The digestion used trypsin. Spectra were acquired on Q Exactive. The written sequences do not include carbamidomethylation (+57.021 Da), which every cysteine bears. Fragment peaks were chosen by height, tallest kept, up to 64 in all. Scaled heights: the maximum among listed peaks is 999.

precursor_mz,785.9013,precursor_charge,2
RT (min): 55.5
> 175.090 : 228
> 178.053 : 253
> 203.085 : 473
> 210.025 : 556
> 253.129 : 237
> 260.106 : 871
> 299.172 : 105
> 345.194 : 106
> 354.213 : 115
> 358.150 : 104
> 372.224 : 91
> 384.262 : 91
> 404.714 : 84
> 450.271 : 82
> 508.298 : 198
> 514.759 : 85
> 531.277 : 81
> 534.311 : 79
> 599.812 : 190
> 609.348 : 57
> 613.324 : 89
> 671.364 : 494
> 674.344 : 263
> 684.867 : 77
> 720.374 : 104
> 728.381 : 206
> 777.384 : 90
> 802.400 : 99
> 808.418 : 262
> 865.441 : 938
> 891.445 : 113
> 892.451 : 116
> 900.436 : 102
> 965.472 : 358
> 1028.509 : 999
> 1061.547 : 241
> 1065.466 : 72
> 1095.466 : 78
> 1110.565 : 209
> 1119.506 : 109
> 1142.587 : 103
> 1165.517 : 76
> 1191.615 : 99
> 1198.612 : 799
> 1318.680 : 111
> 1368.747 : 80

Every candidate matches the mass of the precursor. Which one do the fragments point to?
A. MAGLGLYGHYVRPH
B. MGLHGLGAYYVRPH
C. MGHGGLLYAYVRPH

The answer is MAGLGLYGHYVRPH, option A.

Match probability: 99%
Peak identities: 175.090 -> a2+ | 203.085 -> b2+ | 253.129 -> y2+ | 260.106 -> b3+ | 299.172 -> int AGLG | 358.150 -> int YGH | 508.298 -> y4+ | 514.759 -> y8++ | 599.812 -> y10++ | 671.364 -> y5+ | 684.867 -> y12++ | 720.374 -> y13++ | 777.384 -> parent-NH3++ | 808.418 -> y6+ | 865.441 -> y7+ | 900.436 -> b9+ | 1028.509 -> y8+ | 1198.612 -> y10+ | 1318.680 -> b12+